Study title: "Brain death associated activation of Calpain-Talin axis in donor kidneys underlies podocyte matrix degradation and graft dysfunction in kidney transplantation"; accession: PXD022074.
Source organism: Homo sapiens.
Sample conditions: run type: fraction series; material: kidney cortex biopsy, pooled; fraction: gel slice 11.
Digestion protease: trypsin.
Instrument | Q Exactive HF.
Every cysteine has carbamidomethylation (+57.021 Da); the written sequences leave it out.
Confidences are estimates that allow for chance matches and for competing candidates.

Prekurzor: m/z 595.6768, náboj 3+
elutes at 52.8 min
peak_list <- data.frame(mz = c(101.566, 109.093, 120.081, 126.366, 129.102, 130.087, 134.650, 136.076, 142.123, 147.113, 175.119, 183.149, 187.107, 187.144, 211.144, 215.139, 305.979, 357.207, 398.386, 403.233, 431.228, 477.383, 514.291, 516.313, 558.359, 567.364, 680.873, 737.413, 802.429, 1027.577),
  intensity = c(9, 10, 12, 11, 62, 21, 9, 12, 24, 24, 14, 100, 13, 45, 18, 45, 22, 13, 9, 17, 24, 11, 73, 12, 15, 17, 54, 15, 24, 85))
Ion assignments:
y1 147.113
y5 558.359
y7 802.429
y9 1027.577
y9²⁺ 514.291
y12²⁺ 680.873
y13²⁺ 737.413
b2 215.139
y1-H2O 129.102
y1-NH3 130.087
a2 187.144
int PI-CO 183.149
int PI 211.144
int PIGY 431.228
imm(Y) 136.076
Matches:
1) LTPIGYIPKEDALNLK - 0.90
Formula: C83H137N19O24; Theoretical neutral mass: 1784.0084 Da; Mass error: +0.1 ppm; Explained intensity: 75%; Bond coverage: 7 of 15; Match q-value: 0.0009; From protein: Phosphoenolpyruvate carboxykinase, cytosolic [GTP] (PCK1, P35558); Residues: 552-567